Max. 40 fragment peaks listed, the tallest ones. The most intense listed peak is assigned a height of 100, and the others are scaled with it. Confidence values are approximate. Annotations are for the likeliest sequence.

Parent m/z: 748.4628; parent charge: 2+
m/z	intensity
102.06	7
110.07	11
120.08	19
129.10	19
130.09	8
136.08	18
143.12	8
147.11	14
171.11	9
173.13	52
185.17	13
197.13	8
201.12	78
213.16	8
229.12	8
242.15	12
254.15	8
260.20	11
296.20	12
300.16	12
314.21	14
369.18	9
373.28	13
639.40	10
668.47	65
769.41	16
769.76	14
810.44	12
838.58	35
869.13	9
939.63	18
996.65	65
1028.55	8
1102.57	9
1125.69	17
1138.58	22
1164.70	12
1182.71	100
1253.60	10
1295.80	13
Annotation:
| m/z | ion |
|---|---|
| 147.11 | y1 |
| 260.20 | y2 |
| 373.28 | y3 |
| 668.47 | y6 |
| 838.58 | y8 |
| 939.63 | y9 |
| 996.65 | y10 |
| 1125.69 | y11 |
| 1182.71 | y12 |
| 1295.80 | y13 |
| 201.12 | b2 |
| 314.21 | b3 |
| 129.10 | y1-H2O |
| 130.09 | y1-NH3 |
| 1164.70 | y12-H2O |
| 639.40 | y13-H2O^2 |
| 296.20 | b3-H2O |
| 810.44 | b9-H2O |
| 173.13 | a2 |
| 143.12 | internal-IG-CO |
| 171.11 | internal-IG |
| 185.17 | internal-VL-CO |
| 197.13 | internal-PV |
| 213.16 | internal-VL |
| 300.16 | internal-IGE |
| 102.06 | Imm-E |
Hits: {"SLIGEGTGLPVVLLK": "99%"}
Modified residues: none; Share of listed intensity explained: 79%; Cleavages seen: 10 of 14; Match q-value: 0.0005; Protein match: Uncharacterized protein (SAMN02745219_02499, A0A1M6J456); Location: 62-76; Neutral mass: 1494.911 Da; Cleavage: one end was not made by the enzyme; Residues the ladder does not order: S1-L2, G8-L9, P10-V12

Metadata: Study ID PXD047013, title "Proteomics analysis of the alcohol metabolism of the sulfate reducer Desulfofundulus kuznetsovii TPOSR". The biological source of the sample is Desulfofundulus sp. TPOSR. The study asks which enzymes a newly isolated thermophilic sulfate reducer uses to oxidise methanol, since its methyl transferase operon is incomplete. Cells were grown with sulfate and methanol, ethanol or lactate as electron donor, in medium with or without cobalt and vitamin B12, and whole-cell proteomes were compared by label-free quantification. Proteins were cut into peptides with trypsin. Spectra were acquired by HCD fragmentation; the instrument was Orbitrap Exploris 480.